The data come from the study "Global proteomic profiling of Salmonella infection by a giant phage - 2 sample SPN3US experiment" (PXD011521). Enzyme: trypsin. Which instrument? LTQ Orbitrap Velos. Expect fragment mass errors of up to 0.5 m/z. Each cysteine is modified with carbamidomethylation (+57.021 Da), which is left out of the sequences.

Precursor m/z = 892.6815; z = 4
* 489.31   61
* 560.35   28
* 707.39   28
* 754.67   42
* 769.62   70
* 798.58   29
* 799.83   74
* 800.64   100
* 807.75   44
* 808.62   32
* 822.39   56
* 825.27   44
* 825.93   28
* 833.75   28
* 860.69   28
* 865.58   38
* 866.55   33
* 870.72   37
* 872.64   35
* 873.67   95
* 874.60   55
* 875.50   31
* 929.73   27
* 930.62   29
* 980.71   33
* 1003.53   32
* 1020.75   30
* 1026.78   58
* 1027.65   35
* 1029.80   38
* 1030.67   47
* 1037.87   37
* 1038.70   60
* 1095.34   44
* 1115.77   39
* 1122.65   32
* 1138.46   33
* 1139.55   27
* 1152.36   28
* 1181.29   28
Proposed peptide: MIVLGGPAMNIGLGGGAASSM(ox)ASGQSDADLDFASVQR [toss-up, 50%]; else M(ox)IVLGGPAMNIGLGGGAASSMASGQSDADLDFASVQR [long shot, 20%]; else MIVLGGPAM(ox)NIGLGGGAASSMASGQSDADLDFASVQR [long shot, 20%]
Same sequence; the site is what is uncertain.
Precursor neutral mass: 3566.697 Da
Ion assignments (first sequence): y4 489.31; y7 822.39; y23^2 1122.65; y15^2 798.58; y6 707.39; y5 560.35; b19-H2O^2 or b19-NH3^2 825.93